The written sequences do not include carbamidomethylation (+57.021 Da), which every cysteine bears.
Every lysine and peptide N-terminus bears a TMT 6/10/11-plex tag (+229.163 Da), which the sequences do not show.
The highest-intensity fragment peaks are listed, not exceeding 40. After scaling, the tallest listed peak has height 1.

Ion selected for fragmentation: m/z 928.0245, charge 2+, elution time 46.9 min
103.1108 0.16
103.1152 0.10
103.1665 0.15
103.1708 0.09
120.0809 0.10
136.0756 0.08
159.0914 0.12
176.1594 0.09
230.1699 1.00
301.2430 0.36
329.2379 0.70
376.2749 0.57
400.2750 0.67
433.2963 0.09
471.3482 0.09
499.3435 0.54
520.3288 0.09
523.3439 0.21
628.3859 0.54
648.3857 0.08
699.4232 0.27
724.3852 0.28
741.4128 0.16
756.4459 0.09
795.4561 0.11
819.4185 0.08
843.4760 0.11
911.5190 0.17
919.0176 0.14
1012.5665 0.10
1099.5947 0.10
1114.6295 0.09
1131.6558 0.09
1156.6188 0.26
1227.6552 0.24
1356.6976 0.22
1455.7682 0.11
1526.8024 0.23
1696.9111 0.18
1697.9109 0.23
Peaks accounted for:
y1 +K: 376.2749
y2 +F: 523.3439
y3 +W(diox): 741.4128
y5 +GL: 911.5190
y6 +T: 1012.5665
y7 +S: 1099.5947
y8 +G: 1156.6188
y9 +A: 1227.6552
y10 +E: 1356.6976
y11 +V: 1455.7682
y12 +A: 1526.8024
b1 +V: 329.2379
b2 +A: 400.2750
b3 +V: 499.3435
b4 +E: 628.3859
b5 +A: 699.4232
b6 +G: 756.4459
b7 +S: 843.4760
b10 +TGL: 1114.6295
y3-NH3: 724.3852
a1: 301.2430
a3: 471.3482
precursor-H2O(2+): 919.0176
immonium F: 120.0809
immonium W: 159.0914
cleaved tag: 230.1699
Call: VAVEAGSTGLW(diox)FK
Probability correct: 0.90
Elemental formula: C80[13C]8H137N17[15N]2O24
Calculated monoisotopic mass: 1854.0293 Da
Precursor mass error: +2.8 ppm
Intensity explained: 82%
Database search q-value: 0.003
Protein: Transketolase (tkt, A0A6P1ZK50)
Protein positions: 614-626
Organism: Oceanidesulfovibrio marinus
Stretches of unproven order: G9-L10

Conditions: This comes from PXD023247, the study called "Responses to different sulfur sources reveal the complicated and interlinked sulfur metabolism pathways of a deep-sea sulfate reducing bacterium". The sample comes from Oceanidesulfovibrio marinus. Conditions of this sample: run type: fraction series; strain: CS1; material: cells. The digestion used trypsin. Instrument: Q Exactive Plus, HCD.